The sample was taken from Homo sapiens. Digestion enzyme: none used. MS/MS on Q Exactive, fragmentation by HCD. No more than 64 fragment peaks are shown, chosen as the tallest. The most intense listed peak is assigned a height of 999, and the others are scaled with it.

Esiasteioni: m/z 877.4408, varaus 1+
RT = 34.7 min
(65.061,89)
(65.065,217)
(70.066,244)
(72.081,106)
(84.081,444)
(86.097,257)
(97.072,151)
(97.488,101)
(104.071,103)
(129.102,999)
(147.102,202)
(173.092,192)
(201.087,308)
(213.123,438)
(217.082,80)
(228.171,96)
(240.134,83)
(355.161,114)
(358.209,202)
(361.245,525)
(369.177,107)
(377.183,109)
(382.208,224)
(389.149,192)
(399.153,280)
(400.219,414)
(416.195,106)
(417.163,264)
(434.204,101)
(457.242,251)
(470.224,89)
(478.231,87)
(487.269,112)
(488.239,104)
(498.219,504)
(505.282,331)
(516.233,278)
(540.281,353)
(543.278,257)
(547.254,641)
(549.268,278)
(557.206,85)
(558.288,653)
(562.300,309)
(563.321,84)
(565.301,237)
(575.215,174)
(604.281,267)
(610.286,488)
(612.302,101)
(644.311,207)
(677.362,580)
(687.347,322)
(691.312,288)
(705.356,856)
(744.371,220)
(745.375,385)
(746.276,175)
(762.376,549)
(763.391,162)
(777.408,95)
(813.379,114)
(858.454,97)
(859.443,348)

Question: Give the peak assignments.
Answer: y2 +GP = 173.092 | y5 +GTF = 478.231 | y6 +A = 549.268 | y7 +K = 677.362 | b2 +AE = 201.087 | b4 +KA = 400.219 | b5 +G = 457.242 | b6 +T = 558.288 | b7 +F = 705.356 | b8 +G = 762.376 | b4-H2O = 382.208 | b6-H2O = 540.281 | b7-H2O = 687.347 | b8-H2O = 744.371 | KAGT internal = 358.209 | AGTF internal = 377.183 | imm(P) = 70.066 | imm(K-NH3) = 84.081

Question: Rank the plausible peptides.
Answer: AEKAGTFGP
Conf.: 99%